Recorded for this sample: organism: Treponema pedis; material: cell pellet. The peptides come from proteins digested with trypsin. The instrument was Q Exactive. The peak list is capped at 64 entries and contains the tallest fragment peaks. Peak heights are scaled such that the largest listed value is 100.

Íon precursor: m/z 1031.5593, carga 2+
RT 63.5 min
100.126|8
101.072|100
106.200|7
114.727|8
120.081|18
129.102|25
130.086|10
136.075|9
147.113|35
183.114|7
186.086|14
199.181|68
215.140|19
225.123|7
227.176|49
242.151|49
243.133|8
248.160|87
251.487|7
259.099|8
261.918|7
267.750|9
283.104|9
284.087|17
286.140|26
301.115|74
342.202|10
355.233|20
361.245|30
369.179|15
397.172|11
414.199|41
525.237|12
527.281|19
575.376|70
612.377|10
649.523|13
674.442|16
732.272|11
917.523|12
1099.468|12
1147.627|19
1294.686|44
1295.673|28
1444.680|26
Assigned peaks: 147.113 -> y1, 248.160 -> y2, 361.245 -> y3, 575.376 -> y5, 674.442 -> y6, 917.523 -> y8, 1147.627 -> y10, 1294.686 -> y11, 227.176 -> b2, 355.233 -> b3, 527.281 -> b5, 129.102 -> y1-H2O, 130.086 -> y1-NH3, 199.181 -> a2, 186.086 -> QG internal, 215.140 -> TL internal, 242.151 -> LQ internal, 286.140 -> GDL internal, 301.115 -> QGD internal, 414.199 -> LQGD internal, 101.072 -> imm. Q, 120.081 -> imm. F
Interpretation: LLQGDLQFTENEVTLITK, probability 99%
Mods: none
Monoisotopic mass: 2061.0994 Da
Share of listed intensity explained: 77%
Bond coverage: 11 of 17
Source protein: Deoxyribose-phosphate aldolase (deoC, S5ZSM3)
Residues: 97-114
Order taken from the database: G4-D5, L6-Q7, T9-E10, N11-E12, T14-L15